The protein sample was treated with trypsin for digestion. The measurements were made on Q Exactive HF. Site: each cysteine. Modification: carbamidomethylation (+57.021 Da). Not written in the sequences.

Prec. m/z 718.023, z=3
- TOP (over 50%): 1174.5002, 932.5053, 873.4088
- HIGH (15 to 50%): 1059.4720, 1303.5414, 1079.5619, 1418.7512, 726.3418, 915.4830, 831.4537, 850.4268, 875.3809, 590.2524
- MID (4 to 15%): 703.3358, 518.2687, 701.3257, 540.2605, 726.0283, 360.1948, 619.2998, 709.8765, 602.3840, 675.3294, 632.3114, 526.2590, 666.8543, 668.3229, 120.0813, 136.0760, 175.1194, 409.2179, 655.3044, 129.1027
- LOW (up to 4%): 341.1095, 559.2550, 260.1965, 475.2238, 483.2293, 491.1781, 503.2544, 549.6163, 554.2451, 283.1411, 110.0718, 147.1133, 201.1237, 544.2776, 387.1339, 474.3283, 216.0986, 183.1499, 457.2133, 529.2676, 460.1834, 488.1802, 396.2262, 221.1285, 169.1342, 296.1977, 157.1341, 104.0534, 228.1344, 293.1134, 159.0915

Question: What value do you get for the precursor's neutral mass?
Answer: In daltons, 2151.047, from (m/z − 1.00728) × 3.

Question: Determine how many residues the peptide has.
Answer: Its length is 20 residues.

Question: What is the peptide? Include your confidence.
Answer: M[Oxidation]LVDDIGDMTITNDGATILK
Confidence: very high

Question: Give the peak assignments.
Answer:
- 104.0534: imm. M
- 129.1027: y1-H2O
- 147.1133: y1
- 260.1965: y2
- 296.1977: b3-CH4SO
- 360.1948: b3
- 457.2133: b4-H2O
- 474.3283: y4
- 475.2238: b4
- 590.2524: b5
- 602.3840: y6
- 703.3358: b6
- 831.4537: y8
- 875.3809: b8
- 915.4830: y9-NH3
- 932.5053: y9

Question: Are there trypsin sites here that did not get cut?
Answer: It has none.